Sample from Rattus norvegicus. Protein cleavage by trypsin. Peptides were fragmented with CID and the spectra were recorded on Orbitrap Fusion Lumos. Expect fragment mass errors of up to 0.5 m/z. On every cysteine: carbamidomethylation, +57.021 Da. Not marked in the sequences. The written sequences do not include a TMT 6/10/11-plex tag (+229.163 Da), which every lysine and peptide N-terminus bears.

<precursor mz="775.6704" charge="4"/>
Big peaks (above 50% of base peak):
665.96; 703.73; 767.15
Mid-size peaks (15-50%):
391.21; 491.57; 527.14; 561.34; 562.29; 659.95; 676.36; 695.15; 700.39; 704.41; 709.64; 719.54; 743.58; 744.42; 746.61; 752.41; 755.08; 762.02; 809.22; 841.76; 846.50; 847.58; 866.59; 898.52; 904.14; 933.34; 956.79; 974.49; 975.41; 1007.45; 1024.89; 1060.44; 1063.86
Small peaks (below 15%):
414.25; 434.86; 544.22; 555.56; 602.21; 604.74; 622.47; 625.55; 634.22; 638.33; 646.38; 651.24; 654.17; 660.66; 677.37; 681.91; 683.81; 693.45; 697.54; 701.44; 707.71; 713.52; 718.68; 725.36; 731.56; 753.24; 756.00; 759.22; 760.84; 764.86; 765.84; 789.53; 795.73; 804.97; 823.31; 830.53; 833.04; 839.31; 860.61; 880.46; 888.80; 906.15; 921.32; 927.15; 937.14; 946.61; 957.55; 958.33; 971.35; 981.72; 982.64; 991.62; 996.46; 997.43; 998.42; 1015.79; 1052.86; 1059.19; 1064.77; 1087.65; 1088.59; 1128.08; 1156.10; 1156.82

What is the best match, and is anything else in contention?
LDQGGAPLAGTNKETTIQGLDGLSER (firm)

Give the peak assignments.
y17^2	1024.89
y8	846.50
y9	974.49
y5	561.34
b17^2	1063.86
b13^2	841.76
y8 13C	847.58
y3	391.21
b15^2	956.79
y18^2	1060.44
y9 13C	975.41
y6	676.36
y5 13C	562.29
b5	700.39
y14^2	888.80
y7	789.53
y10	1087.65
b14^2	906.15
b19^2 or y20-H2O^2	1156.10
b8	981.72
y10 13C	1088.59

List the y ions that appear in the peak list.
y3, y5, y6, y7, y8, y9, y10, y14, y17 and y18.

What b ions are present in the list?
b5, b8, b13, b14, b15 and b17.